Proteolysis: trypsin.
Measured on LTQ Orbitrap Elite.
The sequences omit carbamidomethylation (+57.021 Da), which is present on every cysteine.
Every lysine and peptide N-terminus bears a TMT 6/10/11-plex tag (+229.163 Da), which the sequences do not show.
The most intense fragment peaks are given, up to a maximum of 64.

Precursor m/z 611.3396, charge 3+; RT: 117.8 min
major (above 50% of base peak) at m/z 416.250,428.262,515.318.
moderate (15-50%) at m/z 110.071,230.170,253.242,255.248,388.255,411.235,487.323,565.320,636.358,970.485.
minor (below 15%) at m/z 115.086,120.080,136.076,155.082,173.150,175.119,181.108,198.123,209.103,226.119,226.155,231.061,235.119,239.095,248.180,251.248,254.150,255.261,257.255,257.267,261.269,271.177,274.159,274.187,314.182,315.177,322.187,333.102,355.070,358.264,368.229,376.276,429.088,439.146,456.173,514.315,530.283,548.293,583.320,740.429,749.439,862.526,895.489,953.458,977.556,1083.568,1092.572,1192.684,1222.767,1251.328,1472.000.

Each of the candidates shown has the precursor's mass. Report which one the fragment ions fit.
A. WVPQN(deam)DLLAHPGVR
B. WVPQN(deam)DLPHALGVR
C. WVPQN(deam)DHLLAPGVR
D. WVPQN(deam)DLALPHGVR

(A)

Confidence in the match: 0.99
Peak labels:
515.32 b2
428.26 y4
416.25 b1
110.07 H immonium
230.17 cleaved tag
411.24 y4-NH3
636.36 y6
970.49 b6
487.32 a2
388.26 a1
565.32 y5
862.53 y8
175.12 y1
749.44 y7
456.17 int. PQN(deam)D
226.12 int. PQ
977.56 y9
209.10 int. AH
740.43 b4
1092.57 y10
155.08 int. PG
235.12 int. HP
254.15 int. PGV
314.18 y3-NH3
181.11 int. AH-CO
198.12 int. PQ-CO
322.19 int. LAH
1083.57 b7
548.29 y5-NH3
953.46 b6-NH3
231.06 int. N(deam)D
274.19 y2